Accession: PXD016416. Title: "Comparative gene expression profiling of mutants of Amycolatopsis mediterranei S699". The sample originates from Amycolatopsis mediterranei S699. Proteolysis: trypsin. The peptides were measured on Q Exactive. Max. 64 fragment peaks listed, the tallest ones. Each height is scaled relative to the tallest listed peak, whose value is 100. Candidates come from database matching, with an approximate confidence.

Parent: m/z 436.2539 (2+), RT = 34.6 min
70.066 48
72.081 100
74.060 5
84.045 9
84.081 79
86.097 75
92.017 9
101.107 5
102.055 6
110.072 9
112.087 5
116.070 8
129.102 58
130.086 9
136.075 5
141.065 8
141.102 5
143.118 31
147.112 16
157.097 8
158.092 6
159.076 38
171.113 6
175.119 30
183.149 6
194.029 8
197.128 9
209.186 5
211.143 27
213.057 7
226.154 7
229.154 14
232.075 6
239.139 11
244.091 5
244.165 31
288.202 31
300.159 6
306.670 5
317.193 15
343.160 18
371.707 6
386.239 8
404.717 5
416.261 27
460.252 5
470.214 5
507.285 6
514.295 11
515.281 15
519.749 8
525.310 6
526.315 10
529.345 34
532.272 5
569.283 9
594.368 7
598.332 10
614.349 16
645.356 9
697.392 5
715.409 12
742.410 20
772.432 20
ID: VGE[Carbamidomethyl]LVAAR
Confidence in the match: 0.85
Modified residues: carbamidomethylation on E3
Formula: C37H66N12O12
Share of listed intensity explained: 39%
Protein: Large ribosomal subunit protein uL18 (rplR, A0A9R0NRA9)
Taxon: Amycolatopsis mediterranei
Peak assignments: imm V (72.081), imm L/I (86.097), imm R-NH3 (112.087), a2 (129.102), b2 (157.097), y1-NH3 (158.092), y1 (175.119), y3 (317.193), b3 (343.160), y4 (416.261), y5 (529.345), b7 (697.392), y6 (715.409), y7 (772.432)